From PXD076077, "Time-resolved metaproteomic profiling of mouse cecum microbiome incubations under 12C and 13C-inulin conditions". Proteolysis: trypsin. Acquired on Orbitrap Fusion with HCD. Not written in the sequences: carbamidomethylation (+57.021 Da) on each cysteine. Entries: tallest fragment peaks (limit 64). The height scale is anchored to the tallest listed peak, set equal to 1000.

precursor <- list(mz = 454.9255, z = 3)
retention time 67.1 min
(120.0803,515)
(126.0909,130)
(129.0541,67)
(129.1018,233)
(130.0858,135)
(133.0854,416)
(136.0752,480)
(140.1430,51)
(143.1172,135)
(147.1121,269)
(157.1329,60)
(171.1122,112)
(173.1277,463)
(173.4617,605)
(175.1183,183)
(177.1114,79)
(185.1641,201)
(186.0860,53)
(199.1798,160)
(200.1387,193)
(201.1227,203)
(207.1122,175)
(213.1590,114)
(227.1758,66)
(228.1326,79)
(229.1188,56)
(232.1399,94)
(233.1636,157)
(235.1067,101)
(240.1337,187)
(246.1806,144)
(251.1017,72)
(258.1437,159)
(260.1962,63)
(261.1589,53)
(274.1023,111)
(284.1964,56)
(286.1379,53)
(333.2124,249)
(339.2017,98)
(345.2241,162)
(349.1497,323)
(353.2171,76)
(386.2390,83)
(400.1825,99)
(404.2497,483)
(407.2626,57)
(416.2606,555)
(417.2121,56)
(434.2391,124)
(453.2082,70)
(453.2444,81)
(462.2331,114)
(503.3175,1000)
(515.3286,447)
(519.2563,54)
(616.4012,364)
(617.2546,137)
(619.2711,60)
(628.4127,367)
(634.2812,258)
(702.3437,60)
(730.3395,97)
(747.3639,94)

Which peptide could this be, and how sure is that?
YANIGDIIVASVK
Match confidence: confident
Runners-up: none

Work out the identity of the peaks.
147.1121 [y1]; 246.1806 [y2]; 333.2124 [y3]; 404.2497 [y4]; 503.3175 [y5]; 616.4012 [y6]; 235.1067 [b2]; 349.1497 [b3]; 462.2331 [b4]; 519.2563 [b5]; 634.2812 [b6]; 747.3639 [b7]; 129.1018 [y1-18]; 130.0858 [y1-17]; 386.2390 [y4-18]; 617.2546 [b6-17]; 730.3395 [b7-17]; 207.1122 [a2]; 434.2391 [a4]; 240.1337 [internal VAS-18]; 258.1437 [internal VAS]; 284.1964 [internal IVA]; 286.1379 [internal IGD]; 400.1825 [internal NIGD]; 136.0752 [immonium Y]

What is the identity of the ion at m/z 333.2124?
The peak at m/z 333.2124 is y3: the last 3 residues (SVK), charge 1+.

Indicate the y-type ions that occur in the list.
y1, y2, y3, y4, y5 and y6.

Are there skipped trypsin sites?
No, none.